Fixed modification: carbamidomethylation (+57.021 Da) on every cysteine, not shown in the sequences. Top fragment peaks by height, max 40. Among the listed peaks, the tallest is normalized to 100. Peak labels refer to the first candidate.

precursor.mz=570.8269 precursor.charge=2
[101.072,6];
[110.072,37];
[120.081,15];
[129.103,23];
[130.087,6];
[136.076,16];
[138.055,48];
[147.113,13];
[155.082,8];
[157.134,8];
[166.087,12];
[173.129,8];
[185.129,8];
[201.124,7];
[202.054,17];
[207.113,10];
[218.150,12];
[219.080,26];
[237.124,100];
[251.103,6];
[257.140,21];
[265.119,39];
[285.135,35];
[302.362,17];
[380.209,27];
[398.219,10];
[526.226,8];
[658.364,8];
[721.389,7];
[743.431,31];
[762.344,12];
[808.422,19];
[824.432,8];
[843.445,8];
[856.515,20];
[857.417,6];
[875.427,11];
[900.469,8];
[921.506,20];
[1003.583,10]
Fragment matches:
ion	m/z
immonium H	110.072
b2	285.135
y7	743.431
b3-H2O	380.209
y1-H2O	129.103
a2	257.140
y8	856.515
immonium F	120.081
y1	147.113
y2	218.150
y9	1003.583
b3	398.219
b7	824.432
y2-NH3	201.124
y1-NH3	130.087
Peptide candidates:
#1 HFIPLSEVAK 99%
Formula: C54H85N13O14 | Theoretical neutral mass: 1139.6339 Da | Precursor error: +4.7 ppm | Order not shown by the fragments: P4-E7

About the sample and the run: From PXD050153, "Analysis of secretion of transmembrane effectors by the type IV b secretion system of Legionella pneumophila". The sample derives from Legionella pneumophila. Sucrose gradient membrane fractionation into 12 fractions, optional 8 M urea extraction, SDS-PAGE, in-gel trypsin/chymotrypsin digestion; Easy-nLC 1200 reversed phase 57 or 87 min gradient, Q Exactive HF data-dependent HCD. The protease here was trypsin. Fragmented by HCD.